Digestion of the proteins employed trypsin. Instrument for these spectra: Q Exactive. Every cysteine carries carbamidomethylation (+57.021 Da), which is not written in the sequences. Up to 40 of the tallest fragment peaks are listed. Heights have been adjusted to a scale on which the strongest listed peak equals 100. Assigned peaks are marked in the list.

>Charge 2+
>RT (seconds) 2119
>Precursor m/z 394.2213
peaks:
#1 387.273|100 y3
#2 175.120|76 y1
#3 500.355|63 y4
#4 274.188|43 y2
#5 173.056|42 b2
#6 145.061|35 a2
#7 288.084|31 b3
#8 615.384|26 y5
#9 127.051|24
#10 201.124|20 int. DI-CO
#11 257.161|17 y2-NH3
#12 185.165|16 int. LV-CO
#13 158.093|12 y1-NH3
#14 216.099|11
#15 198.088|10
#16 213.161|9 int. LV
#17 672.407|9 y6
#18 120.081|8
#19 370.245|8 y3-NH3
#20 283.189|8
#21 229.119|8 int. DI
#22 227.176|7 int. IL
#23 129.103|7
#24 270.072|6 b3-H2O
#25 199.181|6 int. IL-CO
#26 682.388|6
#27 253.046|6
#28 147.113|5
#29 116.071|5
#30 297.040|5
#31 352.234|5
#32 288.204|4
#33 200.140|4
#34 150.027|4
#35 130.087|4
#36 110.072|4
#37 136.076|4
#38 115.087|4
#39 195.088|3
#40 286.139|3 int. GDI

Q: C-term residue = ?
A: That is arginine (R).

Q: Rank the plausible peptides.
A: DGDILVR
Conf.: almost certain
Lower-ranked matches: -